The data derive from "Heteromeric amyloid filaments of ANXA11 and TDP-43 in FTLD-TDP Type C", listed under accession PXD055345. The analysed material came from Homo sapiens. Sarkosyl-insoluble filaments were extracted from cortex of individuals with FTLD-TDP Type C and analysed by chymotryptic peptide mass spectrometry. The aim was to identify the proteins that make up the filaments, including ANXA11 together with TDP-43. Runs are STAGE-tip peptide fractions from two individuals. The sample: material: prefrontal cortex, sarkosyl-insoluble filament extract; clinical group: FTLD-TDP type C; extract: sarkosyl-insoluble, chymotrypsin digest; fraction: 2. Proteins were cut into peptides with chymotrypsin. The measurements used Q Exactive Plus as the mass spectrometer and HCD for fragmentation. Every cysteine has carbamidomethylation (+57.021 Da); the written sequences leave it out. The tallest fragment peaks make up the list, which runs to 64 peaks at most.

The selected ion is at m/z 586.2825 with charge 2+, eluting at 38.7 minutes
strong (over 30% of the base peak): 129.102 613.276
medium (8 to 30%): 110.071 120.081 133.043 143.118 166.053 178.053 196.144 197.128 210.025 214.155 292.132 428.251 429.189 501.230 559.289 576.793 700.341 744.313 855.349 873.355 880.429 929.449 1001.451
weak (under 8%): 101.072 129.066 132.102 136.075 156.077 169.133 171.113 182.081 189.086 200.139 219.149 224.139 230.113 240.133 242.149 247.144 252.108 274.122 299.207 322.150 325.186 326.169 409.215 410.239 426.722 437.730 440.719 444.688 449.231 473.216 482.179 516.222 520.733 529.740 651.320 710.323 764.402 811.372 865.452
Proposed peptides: {"GLKEMPSHCL": "very high, 99%"}
Calculated mass: 1170.5526 Da; Precursor error: -1.8 ppm; Bonds covered: 8 of 9; From protein: Protoporphyrinogen oxidase (PPOX, P50336); Protein positions: 402-411
Ions assigned: 110.07 H immonium; 132.10 y1; 133.04 C(cam) immonium; 143.12 a2; 171.11 b2; 274.12 y2-18; 292.13 y2; 299.21 b3; 322.15 int PSH; 410.24 b4-18; 428.25 b4; 429.19 y3; 440.72 b8^2+; 482.18 int PSHC; 501.23 y8^2+; 516.22 y4; 520.73 b9^2+; 559.29 b5; 613.28 y5; 744.31 y6; 855.35 y7-18; 873.36 y7; 880.43 b8; 1001.45 y8